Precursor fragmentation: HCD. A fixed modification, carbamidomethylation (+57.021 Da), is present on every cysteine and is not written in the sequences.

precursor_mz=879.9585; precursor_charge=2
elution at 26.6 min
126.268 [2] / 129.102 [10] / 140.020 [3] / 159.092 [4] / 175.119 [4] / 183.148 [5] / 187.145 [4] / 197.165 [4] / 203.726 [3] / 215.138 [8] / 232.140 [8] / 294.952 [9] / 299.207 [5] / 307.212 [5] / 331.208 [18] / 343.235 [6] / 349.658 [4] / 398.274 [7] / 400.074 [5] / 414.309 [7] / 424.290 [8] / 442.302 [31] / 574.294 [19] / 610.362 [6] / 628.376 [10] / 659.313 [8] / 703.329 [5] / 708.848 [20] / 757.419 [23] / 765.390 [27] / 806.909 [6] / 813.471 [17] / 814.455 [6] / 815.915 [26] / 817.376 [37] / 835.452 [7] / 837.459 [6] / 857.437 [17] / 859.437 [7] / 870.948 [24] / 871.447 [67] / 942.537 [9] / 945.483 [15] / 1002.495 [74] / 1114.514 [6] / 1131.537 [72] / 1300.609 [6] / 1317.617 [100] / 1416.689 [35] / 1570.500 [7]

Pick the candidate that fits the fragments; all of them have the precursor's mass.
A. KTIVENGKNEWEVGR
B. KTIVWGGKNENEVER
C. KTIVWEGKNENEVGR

C, KTIVWEGKNENEVGR.

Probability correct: 0.99
What each peak is:
mz,ion
1317.617,y11
1002.495,y9
1131.537,y10
871.447,precursor-NH3++
817.376,y7
1416.689,y12
442.302,b4
765.390,y13++
815.915,y14++
870.948,precursor-H2O++
757.419,b6
708.848,y12++
574.294,y5
331.208,y3
945.483,y8
628.376,b5
942.537,b8
424.290,b4-H2O
659.313,y11++
232.140,y2
215.138,internal-TI
414.309,a4
1114.514,y10-NH3
814.455,b7
610.362,b5-H2O
806.909,y14-H2O++
1300.609,y11-NH3
343.235,b3
703.329,y6
187.145,internal-TI-CO
175.119,y1
159.092,Imm-W